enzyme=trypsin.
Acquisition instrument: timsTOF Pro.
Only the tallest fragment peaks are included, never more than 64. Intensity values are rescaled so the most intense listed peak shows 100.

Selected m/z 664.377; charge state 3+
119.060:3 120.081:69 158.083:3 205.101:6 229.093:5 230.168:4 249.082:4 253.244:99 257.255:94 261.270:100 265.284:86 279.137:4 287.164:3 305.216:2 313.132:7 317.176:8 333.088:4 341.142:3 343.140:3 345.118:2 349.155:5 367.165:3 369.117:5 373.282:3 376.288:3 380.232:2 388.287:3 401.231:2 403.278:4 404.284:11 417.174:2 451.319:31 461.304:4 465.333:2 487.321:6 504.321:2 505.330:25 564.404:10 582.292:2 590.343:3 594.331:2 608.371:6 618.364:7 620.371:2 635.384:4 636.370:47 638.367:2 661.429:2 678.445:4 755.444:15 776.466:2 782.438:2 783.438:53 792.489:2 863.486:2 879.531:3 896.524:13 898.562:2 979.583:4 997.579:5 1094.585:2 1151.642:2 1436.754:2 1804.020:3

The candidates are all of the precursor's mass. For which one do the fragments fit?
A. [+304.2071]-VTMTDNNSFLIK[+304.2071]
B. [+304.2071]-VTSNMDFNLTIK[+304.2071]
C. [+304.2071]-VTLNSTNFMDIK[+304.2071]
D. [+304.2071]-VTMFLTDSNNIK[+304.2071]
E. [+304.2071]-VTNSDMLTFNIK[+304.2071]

D; [+304.2071]-VTMFLTDSNNIK[+304.2071].

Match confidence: near certain
Fragment assignments:
ion	m/z
imm F	120.08
b4	783.44
b3	636.37
y1	451.32
b2	505.33
a4	755.44
b5	896.52
b1	404.28
y2	564.40
b3-H2O	618.36
b2-H2O	487.32
a3	608.37
b6	997.58
y3	678.45
a1	376.29
tag ion	305.22
y4	792.49
b7-H2O	1094.59